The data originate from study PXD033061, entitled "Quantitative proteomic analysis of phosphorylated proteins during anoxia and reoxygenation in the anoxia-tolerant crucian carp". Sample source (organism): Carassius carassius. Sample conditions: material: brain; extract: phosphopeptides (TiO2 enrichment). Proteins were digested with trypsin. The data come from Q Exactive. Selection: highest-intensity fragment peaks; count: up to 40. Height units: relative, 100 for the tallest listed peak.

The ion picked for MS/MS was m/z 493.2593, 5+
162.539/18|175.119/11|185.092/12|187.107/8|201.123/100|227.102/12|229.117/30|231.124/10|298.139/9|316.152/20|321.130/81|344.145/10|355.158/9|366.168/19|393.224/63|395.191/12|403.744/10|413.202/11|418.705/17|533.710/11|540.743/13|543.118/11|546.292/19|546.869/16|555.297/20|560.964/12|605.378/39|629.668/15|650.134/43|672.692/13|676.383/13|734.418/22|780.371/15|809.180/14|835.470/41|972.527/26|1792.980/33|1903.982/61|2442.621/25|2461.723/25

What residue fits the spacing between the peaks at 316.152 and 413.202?
Delta = 97.050; match: proline (P) (residue mass 97.053).

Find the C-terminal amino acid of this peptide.
R = arginine.

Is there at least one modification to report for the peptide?
Modifications to report: none.

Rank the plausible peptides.
DLSPEQLDDVLKHHTEIVFAR (near certain)

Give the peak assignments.
y1 at 175.119 | y3 at 393.224 | y5 at 605.378 | y6 at 734.418 | y7 at 835.470 | y8 at 972.527 | y9++ at 555.297 | y15 at 1792.980 | b2 at 229.117 | b3 at 316.152 | b4 at 413.202 | y9-H2O++ at 546.292 | y16-NH3 at 1903.982 | b3-H2O at 298.139 | b4-H2O at 395.191 | a2 at 201.123 | internal SP at 185.092 | internal PE at 227.102 | internal LDD at 344.145

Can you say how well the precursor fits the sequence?
Calculation gives m/z 493.2593, hence an error of 0.0 ppm.

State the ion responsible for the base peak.
Ion a2 is the peak at m/z 201.123: the first 2 residues (DL), charge 1+, minus CO.